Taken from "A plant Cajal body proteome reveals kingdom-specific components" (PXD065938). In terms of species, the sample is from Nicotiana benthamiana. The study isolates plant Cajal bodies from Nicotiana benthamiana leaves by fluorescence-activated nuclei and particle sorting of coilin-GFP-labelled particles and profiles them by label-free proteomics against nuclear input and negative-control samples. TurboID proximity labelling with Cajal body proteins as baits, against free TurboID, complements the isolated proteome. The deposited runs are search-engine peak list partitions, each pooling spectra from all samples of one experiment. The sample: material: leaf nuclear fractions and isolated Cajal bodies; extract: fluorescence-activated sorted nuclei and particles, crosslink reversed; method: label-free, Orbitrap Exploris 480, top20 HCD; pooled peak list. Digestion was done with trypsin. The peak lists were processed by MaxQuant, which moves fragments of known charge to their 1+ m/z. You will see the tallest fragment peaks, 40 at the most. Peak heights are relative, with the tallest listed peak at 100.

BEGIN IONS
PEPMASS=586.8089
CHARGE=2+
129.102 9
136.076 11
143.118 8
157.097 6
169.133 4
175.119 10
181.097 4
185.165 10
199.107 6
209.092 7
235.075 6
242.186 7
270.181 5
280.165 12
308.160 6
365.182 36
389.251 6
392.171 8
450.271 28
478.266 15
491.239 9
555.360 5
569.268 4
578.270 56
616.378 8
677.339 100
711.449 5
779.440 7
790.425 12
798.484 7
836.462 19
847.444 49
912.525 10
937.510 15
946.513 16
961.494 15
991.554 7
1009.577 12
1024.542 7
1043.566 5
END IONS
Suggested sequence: EPVGIVSVC[Carbamidomethyl]GR, near certain
Modifications: carbamidomethylation on C9 | Formula: C49H85N15O16S | Bonds covered: 9 of 10 | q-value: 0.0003 | Precursor neutral mass: 1171.603 Da
Fragment matches: 175.12 is y1, 392.17 is y3, 491.24 is y4, 578.27 is y5, 677.34 is y6, 790.43 is y7, 847.44 is y8, 946.51 is y9, 1043.57 is y10, 209.09 is b2-H2O, 308.16 is b3-H2O, 365.18 is b4-H2O, 478.27 is b5-H2O, 199.11 is a2, 129.10 is int(VG-CO), 157.10 is int(VG), 270.18 is int(VGI)